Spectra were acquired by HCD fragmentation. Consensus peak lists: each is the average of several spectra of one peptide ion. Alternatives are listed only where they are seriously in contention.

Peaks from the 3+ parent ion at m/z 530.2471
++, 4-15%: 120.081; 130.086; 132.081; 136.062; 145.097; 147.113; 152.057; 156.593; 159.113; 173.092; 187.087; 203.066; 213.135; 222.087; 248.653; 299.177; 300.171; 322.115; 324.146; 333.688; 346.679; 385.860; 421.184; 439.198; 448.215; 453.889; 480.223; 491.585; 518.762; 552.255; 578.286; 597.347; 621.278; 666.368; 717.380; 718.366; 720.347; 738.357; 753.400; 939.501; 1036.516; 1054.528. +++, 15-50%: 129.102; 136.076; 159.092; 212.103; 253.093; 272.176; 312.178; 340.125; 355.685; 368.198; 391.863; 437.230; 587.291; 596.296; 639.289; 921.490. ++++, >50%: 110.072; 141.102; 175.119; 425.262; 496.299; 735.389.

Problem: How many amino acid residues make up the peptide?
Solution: Peptide length = 13 residues.

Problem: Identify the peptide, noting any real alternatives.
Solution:
* LWHDSVSS[Phospho]TALHR: fairly confident, 85%
* LWHDSVS[Phospho]STALHR: doubtful, 10%
Same sequence; the site is what is uncertain.

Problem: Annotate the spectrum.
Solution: y1 +R at 175.119, y2 +H at 312.178, y2++ at 156.593, y3 +L at 425.262, y3++ at 213.135, y4 +A at 496.299, y4++ at 248.653, y5 +T at 597.347, y5++ at 299.177, b2 +LW at 300.171, b3 +H at 437.230, b4 +D at 552.255, b5 +S at 639.289, b6 +V at 738.357, y6-H3PO4 at 666.368, y6-H3PO4++ at 333.688, y7-H3PO4 at 753.400, y9-H3PO4 at 939.501, y10-H3PO4 at 1054.528, y11-H3PO4++ at 596.296, b5-H2O at 621.278, b6-H2O at 720.347, a2 at 272.176, internal-TA-CO at 145.097, internal-TA at 173.092, internal-DS at 203.066, internal-HD at 253.093, internal-HDS-H2O at 322.115, internal-WH at 324.146, internal-HDS at 340.125, internal-HDSV at 439.198, imm H at 110.072, imm W at 159.092